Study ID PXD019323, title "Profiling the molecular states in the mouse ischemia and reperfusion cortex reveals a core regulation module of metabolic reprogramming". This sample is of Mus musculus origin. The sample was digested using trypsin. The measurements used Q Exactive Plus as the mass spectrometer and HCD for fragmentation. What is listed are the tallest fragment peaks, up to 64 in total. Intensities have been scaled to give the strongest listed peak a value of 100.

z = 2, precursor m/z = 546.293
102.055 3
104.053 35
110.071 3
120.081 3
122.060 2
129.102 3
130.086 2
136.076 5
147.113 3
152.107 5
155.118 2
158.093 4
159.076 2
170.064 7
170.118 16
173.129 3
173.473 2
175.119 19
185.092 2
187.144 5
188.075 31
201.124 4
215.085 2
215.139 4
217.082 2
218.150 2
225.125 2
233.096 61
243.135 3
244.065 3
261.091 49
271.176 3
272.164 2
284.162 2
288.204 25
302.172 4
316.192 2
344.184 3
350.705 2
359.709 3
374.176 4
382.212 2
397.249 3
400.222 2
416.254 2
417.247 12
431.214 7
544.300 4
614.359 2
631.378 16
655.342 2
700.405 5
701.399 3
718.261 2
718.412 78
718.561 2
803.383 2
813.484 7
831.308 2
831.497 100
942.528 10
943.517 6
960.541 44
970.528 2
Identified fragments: [(102.055, "immonium E"), (104.053, "immonium M"), (158.093, "y1-NH3+"), (173.129, "int LS-CO"), (175.119, "y1+"), (201.124, "int LS"), (215.139, "int EL-CO"), (225.125, "int EL-H2O"), (233.096, "a2+"), (243.135, "int EL"), (261.091, "b2+"), (271.176, "y2-NH3+"), (284.162, "int SK[+86.0368]-H2O"), (288.204, "y2+"), (302.172, "int SK[+86.0368]"), (316.192, "y4++"), (344.184, "int K[+86.0368]E"), (350.705, "y5-H2O++"), (359.709, "y5++"), (374.176, "b3+"), (400.222, "y3-NH3+"), (416.254, "y6++"), (417.247, "y3+"), (431.214, "int SK[+86.0368]E"), (544.300, "int ELSK[+86.0368]"), (631.378, "y4+"), (700.405, "y5-H2O+"), (718.412, "y5+"), (813.484, "y6-H2O+"), (831.497, "y6+"), (942.528, "y7-H2O+"), (943.517, "y7-NH3+"), (960.541, "y7+")]
Call: MELSK[+86.0368]EIR
Chance of being right: 90%
PTMs: hydroxyisobutyrylation on K5; Elemental formula: C46H82N12O16S; Monoisotopic mass: 1090.5692 Da; Matched intensity: 81%; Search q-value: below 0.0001; Stretches of unproven order: none